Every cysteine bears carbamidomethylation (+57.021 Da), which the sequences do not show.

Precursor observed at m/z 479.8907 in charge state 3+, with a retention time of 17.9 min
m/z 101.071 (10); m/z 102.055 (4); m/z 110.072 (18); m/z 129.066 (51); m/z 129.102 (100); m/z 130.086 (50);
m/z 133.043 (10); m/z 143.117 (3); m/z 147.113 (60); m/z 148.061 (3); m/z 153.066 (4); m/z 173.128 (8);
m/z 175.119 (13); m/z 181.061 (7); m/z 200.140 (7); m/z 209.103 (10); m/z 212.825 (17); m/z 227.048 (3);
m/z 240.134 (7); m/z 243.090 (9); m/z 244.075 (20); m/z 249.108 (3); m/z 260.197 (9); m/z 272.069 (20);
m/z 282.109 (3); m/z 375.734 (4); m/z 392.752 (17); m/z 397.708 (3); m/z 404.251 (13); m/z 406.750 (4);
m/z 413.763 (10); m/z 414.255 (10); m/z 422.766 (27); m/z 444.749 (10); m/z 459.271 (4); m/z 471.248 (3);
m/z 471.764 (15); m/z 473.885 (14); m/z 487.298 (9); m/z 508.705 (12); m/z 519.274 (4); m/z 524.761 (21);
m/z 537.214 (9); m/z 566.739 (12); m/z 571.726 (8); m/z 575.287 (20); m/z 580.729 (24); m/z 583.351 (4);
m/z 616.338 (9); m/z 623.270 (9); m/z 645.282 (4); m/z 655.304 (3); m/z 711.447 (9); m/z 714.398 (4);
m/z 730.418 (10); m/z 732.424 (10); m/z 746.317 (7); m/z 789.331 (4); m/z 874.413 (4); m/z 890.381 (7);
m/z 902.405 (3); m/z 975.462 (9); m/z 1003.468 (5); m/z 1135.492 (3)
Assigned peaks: 147.113 y(1); 260.197 y(2); 404.251 y(4); 519.274 y(5); 444.749 y(8)++; 524.761 y(9)++; 575.287 y(10)++; 655.304 y(11)++; 129.102 y(1)-H2O; 130.086 y(1)-NH3; 272.069 b(2)-NH3; 508.705 b(8)-H2O++; 537.214 b(9)-H2O++; 580.729 b(10)-H2O++; 101.071 a(1); 473.885 precursor-H2O+++; 133.043 imm C(cam)
Sequence: QCTCNRVDGSLK, probability 99%
Modifications: only the fixed ones | Calculated mass: 1436.6500 Da | Backbone bonds with an ion: 8 of 11 | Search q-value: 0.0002 | Measured neutral mass: 1436.650 Da | Residues the ladder does not order: N5-V7, G9-S10

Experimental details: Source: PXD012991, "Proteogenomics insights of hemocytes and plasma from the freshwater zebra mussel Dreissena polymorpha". Source organism: Dreissena polymorpha. Protease used: trypsin. Source instrument: Q Exactive.